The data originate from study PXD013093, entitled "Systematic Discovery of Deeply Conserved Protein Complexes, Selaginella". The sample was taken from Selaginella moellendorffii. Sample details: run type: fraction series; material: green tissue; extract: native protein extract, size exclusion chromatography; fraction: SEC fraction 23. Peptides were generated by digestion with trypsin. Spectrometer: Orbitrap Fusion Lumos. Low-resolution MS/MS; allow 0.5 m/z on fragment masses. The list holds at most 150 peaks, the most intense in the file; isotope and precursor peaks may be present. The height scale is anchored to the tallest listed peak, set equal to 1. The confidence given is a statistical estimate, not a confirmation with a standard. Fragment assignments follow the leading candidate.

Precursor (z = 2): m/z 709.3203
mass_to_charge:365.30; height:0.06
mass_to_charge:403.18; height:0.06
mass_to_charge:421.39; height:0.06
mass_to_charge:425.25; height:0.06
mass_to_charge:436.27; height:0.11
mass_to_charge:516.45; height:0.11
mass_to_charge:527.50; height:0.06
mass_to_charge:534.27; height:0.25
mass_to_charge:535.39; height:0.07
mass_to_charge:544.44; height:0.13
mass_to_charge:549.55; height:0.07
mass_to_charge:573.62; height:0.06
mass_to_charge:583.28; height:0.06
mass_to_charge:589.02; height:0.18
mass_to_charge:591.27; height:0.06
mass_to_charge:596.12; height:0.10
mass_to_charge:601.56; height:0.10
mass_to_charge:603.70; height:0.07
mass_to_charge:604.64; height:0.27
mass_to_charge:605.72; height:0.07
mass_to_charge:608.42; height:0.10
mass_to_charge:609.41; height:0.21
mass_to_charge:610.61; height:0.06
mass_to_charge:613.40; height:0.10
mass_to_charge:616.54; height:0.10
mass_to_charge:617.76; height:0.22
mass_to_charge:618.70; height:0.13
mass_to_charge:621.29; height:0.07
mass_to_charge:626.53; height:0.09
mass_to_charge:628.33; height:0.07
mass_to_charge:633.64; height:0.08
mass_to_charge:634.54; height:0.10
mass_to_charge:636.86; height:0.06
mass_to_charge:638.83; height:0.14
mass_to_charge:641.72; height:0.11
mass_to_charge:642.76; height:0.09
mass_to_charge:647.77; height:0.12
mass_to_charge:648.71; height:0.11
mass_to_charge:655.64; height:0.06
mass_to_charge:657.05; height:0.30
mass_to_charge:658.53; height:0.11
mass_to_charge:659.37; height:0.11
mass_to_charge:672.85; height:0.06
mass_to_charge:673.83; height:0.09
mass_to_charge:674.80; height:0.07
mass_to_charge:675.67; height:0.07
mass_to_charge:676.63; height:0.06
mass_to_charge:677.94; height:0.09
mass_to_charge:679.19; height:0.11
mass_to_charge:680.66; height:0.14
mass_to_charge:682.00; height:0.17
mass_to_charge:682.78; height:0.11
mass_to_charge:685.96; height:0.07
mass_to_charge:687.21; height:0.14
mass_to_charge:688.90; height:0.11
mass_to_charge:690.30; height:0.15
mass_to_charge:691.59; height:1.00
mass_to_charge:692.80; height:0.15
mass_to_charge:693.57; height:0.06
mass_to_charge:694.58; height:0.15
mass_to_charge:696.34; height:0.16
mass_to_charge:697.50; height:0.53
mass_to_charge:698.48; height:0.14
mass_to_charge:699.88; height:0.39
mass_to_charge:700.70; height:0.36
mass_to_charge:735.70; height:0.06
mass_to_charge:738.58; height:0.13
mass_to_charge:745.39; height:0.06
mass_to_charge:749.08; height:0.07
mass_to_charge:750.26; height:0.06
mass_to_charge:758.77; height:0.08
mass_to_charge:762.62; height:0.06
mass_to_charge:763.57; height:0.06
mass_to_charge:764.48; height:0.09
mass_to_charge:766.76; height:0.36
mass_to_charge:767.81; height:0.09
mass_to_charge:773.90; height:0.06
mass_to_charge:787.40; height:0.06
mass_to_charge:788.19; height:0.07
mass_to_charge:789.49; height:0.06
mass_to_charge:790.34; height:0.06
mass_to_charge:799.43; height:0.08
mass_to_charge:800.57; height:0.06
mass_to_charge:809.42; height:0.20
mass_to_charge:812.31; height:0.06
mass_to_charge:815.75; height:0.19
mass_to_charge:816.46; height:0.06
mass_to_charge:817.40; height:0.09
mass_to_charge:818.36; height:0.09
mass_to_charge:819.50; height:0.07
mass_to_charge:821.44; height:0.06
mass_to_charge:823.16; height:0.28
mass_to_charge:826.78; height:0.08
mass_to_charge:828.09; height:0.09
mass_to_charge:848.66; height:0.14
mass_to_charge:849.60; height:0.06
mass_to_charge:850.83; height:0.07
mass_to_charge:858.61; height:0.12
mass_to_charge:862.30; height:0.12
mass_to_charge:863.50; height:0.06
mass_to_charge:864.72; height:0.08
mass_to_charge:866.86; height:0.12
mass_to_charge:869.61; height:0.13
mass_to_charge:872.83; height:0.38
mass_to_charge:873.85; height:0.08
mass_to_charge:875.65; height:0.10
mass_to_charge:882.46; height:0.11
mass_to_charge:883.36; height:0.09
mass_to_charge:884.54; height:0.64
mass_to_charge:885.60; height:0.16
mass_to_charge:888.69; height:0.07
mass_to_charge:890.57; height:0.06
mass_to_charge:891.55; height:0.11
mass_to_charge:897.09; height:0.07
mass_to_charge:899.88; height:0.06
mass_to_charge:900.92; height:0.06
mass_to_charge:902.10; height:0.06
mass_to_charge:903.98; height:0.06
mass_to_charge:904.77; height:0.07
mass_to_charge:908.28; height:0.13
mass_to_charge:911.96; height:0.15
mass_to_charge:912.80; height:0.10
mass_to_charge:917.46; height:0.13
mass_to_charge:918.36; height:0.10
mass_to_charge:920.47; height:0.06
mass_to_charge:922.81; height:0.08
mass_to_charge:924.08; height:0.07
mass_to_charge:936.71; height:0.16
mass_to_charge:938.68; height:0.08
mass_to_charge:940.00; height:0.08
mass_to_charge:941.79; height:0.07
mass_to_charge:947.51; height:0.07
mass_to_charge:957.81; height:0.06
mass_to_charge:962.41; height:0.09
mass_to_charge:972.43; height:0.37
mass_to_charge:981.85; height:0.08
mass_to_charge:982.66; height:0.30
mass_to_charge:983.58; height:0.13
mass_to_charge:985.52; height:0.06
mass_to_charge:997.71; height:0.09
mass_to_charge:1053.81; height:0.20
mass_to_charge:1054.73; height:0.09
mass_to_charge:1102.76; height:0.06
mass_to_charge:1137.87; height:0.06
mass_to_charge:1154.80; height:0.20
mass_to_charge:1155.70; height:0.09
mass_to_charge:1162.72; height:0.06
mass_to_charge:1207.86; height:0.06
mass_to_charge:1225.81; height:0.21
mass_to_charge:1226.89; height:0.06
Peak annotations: y4 = 365.30; y5 +A = 436.27; y6 +L = 549.55; y7 +M(ox) = 696.34; y9 +GM = 884.54; y10 +I = 997.71; b4 = 421.39; b5 +I = 534.27; b8 +GMM(ox) = 869.61; b9 +L = 982.66; b10 +A = 1053.81; b11 +T = 1154.80; b12 +A = 1225.81; b5-H2O = 516.45; precursor-H2O^2 = 699.88; b5 M+1 = 535.39; y9 M+1 = 885.60; b9 M+1 = 983.58; b10 M+1 = 1054.73; b11 M+1 = 1155.70; b12 M+1 = 1226.89
Match: SFDAIGMM(ox)LATASS
Match confidence: leaning
Lower-ranked matches: SFDAIGM(ox)MLATASS, doubtful
Too few site-determining ions to place the modification firmly.
Measured neutral mass: 1416.626 Da